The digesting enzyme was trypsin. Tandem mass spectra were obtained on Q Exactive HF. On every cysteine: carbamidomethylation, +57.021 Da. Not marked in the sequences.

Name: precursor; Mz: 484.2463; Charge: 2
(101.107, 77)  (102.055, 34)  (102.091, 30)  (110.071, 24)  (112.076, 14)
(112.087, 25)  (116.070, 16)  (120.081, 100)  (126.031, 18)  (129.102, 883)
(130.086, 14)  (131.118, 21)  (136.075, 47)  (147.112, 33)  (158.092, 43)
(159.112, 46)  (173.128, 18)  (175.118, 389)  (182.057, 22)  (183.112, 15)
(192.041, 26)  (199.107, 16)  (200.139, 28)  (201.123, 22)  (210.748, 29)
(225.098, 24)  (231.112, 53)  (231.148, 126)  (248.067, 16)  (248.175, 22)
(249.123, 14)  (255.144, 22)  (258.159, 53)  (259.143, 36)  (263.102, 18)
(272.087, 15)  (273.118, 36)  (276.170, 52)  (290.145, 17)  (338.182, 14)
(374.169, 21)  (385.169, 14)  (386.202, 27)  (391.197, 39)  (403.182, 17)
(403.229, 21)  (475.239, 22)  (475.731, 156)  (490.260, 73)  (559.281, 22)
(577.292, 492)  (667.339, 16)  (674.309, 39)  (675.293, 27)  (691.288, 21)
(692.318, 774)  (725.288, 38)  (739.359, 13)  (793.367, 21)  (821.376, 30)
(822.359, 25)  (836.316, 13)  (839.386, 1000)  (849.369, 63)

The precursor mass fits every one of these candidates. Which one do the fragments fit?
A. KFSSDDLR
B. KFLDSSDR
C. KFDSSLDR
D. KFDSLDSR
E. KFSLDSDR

Option: C; peptide: KFDSSLDR. Compare the matched b and y ions: 6 for A, 6 for B, 10 for C, 8 for D and 6 for E.

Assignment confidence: secure, 99%
Explained peaks: y1 175.12 | y2 290.15 | y3 403.23 | y4 490.26 | y5 577.29 | y6 692.32 | y7 839.39 | b2 276.17 | b3 391.20 | b7 793.37 | y1-NH3 158.09 | y2-NH3 273.12 | y3-NH3 386.20 | y5-H2O 559.28 | y6-H2O 674.31 | y6-NH3 675.29 | y7-H2O 821.38 | y7-NH3 822.36 | b2-H2O 258.16 | b2-NH3 259.14 | b3-NH3 374.17 | a1 101.11 | a2 248.18 | p-H2O^2+ 475.24 | p-NH3^2+ 475.73 | int. SL-CO 173.13 | int. SL-H2O 183.11 | int. SL 201.12 | int. FD 263.10 | int. DSSL 403.18 | imm. R-NH3 112.09 | imm. F 120.08